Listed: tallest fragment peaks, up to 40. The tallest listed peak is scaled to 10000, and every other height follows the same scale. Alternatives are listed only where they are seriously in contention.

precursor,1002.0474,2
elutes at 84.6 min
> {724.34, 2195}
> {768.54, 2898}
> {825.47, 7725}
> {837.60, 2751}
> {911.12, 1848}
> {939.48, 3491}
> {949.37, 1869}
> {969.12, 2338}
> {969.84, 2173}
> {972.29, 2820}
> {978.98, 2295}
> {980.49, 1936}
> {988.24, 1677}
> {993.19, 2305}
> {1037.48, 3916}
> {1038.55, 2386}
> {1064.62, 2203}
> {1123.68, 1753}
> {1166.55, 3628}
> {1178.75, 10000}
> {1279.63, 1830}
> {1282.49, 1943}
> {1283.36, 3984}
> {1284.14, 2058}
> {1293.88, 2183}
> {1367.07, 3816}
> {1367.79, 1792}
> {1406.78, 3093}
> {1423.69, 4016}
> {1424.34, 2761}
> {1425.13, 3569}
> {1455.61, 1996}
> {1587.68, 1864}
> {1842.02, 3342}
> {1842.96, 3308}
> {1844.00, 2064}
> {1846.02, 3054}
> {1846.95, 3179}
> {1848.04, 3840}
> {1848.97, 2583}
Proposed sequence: [TMTpro]-EYLDNVQLGHILER, very high, 99%
PTMs: a TMTpro tag on the N-terminus | Formula: C83[13C]7H144N22[15N]2O27 | Cleavages seen: 7 of 13 | Protein's organism: Mus musculus
Peak assignments: 724.34 = y6, 825.47 = b4, 837.60 = y7, 939.48 = b5, 993.19 = p-H2O(2+), 1038.55 = b6, 1064.62 = y9, 1166.55 = b7, 1178.75 = y10, 1279.63 = b8, 1293.88 = y11, 1406.78 = y12

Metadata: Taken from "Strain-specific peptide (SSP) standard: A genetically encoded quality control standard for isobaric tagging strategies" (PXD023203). This one is from Mus musculus. Conditions of this sample: material: liver; mixed channels: liver from 8 mouse strains (129S1/SvImJ, A/J, C57BL/6J, CAST/EiJ, NOD/ShiLtJ, NZO/HlLtJ, PWK/PhJ, WSB/EiJ). Digestion protease: trypsin. Which instrument and fragmentation? Orbitrap Eclipse and CID. MS2 resolution: low (0.5 m/z tolerance).